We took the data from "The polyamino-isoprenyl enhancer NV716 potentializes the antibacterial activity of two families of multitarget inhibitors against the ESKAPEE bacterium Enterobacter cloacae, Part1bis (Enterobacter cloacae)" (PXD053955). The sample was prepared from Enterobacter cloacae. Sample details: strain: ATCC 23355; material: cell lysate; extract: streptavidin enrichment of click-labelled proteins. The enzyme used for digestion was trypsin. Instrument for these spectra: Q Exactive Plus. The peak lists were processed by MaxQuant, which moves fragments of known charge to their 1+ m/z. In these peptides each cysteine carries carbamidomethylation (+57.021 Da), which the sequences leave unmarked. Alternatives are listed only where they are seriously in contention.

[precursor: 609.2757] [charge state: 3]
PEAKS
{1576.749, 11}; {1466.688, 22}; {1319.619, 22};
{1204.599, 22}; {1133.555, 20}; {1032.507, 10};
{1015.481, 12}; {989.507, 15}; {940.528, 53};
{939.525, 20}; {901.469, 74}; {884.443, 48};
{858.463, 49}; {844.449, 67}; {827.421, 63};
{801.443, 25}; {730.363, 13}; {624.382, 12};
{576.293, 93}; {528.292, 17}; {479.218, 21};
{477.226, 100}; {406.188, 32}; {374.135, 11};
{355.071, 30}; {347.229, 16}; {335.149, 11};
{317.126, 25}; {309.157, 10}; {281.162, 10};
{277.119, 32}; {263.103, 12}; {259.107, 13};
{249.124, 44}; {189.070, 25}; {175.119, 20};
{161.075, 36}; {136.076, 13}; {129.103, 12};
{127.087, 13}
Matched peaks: no assignments
Call: no peptide assigned
Observed mass: 1824.805 Da